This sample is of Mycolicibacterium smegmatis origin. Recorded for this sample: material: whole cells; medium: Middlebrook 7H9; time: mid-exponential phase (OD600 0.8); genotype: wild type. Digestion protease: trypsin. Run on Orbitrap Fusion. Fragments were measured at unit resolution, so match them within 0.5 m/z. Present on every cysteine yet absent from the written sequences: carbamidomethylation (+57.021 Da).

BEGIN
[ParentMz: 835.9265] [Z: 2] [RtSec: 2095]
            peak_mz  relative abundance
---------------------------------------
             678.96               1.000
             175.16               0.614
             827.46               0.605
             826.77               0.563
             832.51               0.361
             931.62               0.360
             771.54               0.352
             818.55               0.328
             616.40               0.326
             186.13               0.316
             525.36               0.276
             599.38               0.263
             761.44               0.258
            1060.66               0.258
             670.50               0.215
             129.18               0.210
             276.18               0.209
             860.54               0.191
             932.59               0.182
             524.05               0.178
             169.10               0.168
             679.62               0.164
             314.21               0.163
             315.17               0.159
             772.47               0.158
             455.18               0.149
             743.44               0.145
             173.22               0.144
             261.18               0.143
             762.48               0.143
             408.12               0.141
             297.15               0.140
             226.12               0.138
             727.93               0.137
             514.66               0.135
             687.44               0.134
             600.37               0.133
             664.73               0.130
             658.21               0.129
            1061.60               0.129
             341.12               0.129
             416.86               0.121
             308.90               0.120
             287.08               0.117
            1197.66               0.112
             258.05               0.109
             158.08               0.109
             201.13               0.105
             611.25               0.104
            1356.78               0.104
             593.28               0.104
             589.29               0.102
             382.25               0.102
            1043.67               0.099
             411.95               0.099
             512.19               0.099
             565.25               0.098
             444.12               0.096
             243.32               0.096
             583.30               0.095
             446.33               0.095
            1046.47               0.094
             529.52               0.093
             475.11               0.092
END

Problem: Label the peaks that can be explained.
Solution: 175.16 = y1 +R | 616.40 = y5 | 832.51 = y7 +TD | 1060.66 = y9 +LD | 1356.78 = y13 | 678.96 = y13 2+ | 743.44 = y14 2+ +E | 186.13 = b2 +GQ | 315.17 = b3 +E | 611.25 = b7 | 314.21 = y2-NH3 | 599.38 = y5-NH3 | 169.10 = b2-NH3 | 297.15 = b3-H2O | 593.28 = b7-H2O | 287.08 = a3 | 512.19 = a6 | 583.30 = a7 | 158.08 = a2 or y1-NH3 | 826.77 = prec-H2O 2+ | 600.37 = y5-NH3 isotope | 1061.60 = y9 isotope

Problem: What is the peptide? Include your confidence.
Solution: GQEPGAALDTDTALRR
Est. probability: 99%
Alternatives: none